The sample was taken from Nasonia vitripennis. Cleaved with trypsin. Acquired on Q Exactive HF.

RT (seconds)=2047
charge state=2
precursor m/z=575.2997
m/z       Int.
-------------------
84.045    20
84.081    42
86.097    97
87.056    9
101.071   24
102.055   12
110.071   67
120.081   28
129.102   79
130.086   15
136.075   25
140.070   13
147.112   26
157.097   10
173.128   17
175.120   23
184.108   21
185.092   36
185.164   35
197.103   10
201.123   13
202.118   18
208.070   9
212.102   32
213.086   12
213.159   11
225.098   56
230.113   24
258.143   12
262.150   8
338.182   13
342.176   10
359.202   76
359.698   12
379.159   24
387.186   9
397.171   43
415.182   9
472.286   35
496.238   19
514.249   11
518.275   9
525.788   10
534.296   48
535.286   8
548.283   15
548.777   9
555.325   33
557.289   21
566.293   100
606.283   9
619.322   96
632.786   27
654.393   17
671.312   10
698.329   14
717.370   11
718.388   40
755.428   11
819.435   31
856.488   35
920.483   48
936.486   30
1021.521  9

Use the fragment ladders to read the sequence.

For the precursor at m/z 575.2997 in charge state 2+, the neutral mass is 1148.585 Da.

The y series is read from the C-terminus and starts from water plus a proton (19.018):
y1 175.120: +156.102 = R
y2 262.150: +87.030 = S
y3 359.202: +97.052 = P
y4 472.286: +113.084 = L/I
y5 619.322: +147.036 = M(+15.99)
y6 718.388: +99.066 = V
y7 819.435: +101.047 = T
y8 920.483: +101.048 = T
y9 1021.521: +101.038 = T
Going from the last y ion to the whole peptide (MH+): 128.07 = Q

Record: peptide QTTTVM(ox)LPSR, matched; mass 1148.586 Da, calculated. Caveat: nothing in these steps tells L from I.

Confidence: 99%
Fragment annotation:
immonium Q-NH3: 84.045
immonium L/I: 86.097
a1: 101.071
internal PS-CO: 157.097
internal TV-CO: 173.128
y1: 175.120
internal PS: 185.092
internal TV: 201.123
a2: 202.118
b2-H2O: 212.102
b2-NH3: 213.086
b2: 230.113
y2: 262.150
y3-NH3: 342.176
y3: 359.202
y6++: 359.698
b4-NH3: 415.182
y4: 472.286
b5-NH3: 514.249
y5-CH4SO: 555.325
precursor-H2O++: 566.293
y5: 619.322
y6-CH4SO: 654.393
y6: 718.388
y7: 819.435
y8-CH4SO: 856.488
y8: 920.483
y9: 1021.521